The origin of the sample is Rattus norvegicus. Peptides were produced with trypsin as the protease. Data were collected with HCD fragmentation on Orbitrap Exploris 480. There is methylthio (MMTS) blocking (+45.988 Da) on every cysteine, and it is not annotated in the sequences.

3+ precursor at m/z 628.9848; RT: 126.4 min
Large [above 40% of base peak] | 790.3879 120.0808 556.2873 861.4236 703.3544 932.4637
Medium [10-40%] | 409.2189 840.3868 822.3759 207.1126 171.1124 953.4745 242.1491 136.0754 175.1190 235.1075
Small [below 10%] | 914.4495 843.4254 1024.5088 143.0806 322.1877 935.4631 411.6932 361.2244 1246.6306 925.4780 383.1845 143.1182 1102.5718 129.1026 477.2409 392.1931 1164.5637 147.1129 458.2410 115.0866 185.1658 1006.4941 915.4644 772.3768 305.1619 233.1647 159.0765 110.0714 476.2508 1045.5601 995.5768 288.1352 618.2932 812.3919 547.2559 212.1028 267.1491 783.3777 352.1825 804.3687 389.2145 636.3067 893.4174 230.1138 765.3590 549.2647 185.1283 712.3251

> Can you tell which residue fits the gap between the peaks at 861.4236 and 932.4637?
Between the peaks lies a gap of 71.0401, matching alanine (A), for which the residue mass is 71.0371.

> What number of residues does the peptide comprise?
The peptide is 18 residues long.

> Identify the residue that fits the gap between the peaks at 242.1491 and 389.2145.
That is a gap of 147.0654, so it matches phenylalanine (F) (residue mass 147.0684).

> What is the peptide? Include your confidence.
IGAFSYGSGLAASFFSFR (confidence 99%)

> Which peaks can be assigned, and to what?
{"internal AA-CO": 115.0866, "F immonium": 120.0808, "Y immonium": 136.0754, "internal AA": 143.0806, "a2": 143.1182, "internal AS": 159.0765, "b2": 171.1124, "y1": 175.1190, "internal LA": 185.1283, "internal FS-CO": 207.1126, "internal AAS-H2O": 212.1028, "internal AAS": 230.1138, "internal FS": 235.1075, "b3": 242.1491, "y2-NH3": 305.1619, "y2": 322.1877, "y5++": 352.1825, "a4": 361.2244, "b4": 389.2145, "y3-NH3": 392.1931, "y3": 409.2189, "b5-H2O": 458.2410, "b5": 476.2508, "y4": 556.2873, "y5": 703.3544, "b8-H2O": 765.3590, "y6-H2O": 772.3768, "b8": 783.3777, "y6": 790.3879, "a9": 812.3919, "b9-H2O": 822.3759, "b9": 840.3868, "y7-H2O": 843.4254, "y7": 861.4236, "y8-H2O": 914.4495, "a10": 925.4780, "y8": 932.4637, "b10-H2O": 935.4631, "b10": 953.4745, "b11-H2O": 1006.4941, "b11": 1024.5088, "y9": 1045.5601, "y10": 1102.5718, "b13-H2O": 1164.5637, "y12": 1246.6306}

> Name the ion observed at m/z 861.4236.
The m/z 861.4236 peak is y7, meaning the last 7 residues (ASFFSFR), charge 1+.